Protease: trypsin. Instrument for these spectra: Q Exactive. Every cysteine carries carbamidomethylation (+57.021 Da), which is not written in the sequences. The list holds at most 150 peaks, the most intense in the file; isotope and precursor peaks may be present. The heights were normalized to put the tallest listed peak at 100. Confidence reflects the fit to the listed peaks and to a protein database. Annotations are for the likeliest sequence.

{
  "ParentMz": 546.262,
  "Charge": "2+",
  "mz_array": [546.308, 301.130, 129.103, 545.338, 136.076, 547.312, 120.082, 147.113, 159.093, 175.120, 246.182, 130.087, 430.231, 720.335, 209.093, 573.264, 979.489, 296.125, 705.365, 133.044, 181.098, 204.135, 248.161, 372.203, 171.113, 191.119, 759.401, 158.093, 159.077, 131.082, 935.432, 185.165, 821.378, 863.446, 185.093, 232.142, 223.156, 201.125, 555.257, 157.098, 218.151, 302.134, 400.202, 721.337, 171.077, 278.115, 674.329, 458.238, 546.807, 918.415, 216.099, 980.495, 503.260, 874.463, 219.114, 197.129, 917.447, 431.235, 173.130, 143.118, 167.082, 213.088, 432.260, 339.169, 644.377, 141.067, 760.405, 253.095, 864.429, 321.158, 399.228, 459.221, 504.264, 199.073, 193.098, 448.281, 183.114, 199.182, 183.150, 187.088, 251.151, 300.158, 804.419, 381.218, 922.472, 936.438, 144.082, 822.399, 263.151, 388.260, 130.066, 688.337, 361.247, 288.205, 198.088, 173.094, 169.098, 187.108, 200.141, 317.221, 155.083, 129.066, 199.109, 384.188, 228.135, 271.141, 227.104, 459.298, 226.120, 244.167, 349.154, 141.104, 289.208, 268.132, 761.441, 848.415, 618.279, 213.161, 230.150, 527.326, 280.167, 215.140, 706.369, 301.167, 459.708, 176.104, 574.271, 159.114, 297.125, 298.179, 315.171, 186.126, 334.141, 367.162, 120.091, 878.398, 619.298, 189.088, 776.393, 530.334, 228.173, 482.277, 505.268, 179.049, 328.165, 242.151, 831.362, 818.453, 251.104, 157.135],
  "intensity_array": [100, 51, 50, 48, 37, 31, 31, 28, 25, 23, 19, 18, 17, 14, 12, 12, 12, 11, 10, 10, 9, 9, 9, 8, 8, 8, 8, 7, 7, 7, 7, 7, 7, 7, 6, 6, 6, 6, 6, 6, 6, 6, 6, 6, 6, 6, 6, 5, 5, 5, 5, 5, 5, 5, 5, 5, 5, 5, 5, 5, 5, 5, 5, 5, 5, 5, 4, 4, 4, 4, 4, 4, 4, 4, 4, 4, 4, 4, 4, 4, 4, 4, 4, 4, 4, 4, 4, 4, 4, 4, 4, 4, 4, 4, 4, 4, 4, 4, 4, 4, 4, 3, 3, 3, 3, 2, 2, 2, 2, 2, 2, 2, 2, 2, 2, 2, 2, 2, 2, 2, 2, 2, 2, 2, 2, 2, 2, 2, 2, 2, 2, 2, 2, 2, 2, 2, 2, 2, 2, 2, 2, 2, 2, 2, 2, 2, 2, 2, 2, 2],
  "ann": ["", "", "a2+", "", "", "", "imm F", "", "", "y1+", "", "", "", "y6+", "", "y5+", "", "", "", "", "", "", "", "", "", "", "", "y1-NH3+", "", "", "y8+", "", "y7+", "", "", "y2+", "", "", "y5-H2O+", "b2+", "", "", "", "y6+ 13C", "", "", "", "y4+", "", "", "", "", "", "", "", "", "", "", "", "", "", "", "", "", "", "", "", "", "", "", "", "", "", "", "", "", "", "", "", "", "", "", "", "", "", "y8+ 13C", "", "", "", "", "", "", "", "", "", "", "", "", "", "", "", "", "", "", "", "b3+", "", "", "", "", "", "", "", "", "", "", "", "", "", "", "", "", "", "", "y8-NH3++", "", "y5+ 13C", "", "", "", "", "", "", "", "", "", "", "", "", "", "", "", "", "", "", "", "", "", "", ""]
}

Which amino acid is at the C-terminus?
That is arginine (R).

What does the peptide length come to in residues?
10 residues long.

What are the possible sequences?
GVNTFS[Formyl]PEGR
ID confidence: probable

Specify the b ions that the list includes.
b2 and b3.

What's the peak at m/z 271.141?
The identity of the m/z 271.141 peak is b3+: the first 3 residues (GVN), charge 1+.